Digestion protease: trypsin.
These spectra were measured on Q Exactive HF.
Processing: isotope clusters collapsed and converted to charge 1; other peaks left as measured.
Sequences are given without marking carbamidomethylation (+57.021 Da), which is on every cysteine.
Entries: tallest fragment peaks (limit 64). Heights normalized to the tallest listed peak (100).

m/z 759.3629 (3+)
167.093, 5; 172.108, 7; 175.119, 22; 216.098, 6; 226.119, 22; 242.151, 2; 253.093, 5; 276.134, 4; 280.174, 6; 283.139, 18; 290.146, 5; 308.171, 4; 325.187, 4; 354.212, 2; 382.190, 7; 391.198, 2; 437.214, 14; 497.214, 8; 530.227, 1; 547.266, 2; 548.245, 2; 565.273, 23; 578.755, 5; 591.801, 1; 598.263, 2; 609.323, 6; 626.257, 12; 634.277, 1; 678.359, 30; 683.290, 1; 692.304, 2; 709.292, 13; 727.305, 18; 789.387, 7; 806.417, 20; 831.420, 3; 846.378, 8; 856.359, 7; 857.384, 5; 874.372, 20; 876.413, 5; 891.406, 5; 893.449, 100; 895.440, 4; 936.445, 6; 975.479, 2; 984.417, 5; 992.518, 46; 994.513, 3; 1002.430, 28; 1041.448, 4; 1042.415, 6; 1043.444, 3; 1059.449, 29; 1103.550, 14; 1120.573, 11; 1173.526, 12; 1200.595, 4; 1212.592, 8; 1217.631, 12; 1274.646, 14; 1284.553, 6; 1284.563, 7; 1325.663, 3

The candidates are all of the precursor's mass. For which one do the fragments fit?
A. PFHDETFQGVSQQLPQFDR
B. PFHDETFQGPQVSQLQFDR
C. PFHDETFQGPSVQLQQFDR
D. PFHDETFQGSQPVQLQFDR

B, sequence PFHDETFQGPQVSQLQFDR.

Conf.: 0.99
Matched peaks: y1 = 175.119, SQ internal = 216.098, PQ internal = 226.119, QL internal = 242.151, HD internal = 253.093, FQ internal = 276.134, y4 2+ = 283.139, y2 = 290.146, PQV internal = 325.187, b3 = 382.190, y3 = 437.214, b4 = 497.214, b9 2+ = 530.227, y4-H2O = 547.266, y4-NH3 = 548.245, y4 = 565.273, b10 2+ = 578.755, a5 = 598.263, y10 2+ = 609.323, b5 = 626.257, b11-NH3 2+ = 634.277, y5 = 678.359, b6-H2O = 709.292, b6 = 727.305, y6-NH3 = 789.387, y6 = 806.417, a7 = 846.378, b7-H2O = 856.359, b7 = 874.372, y7-NH3 = 876.413, y7 = 893.449, y8-NH3 = 975.479, b8-H2O = 984.417, y8 = 992.518, b8 = 1002.430, b9-H2O = 1041.448, b9-NH3 = 1042.415, b9 = 1059.449, y9-NH3 = 1103.550, y9 = 1120.573, y10-NH3 = 1200.595, y10 = 1217.631, y11 = 1274.646, b11 = 1284.563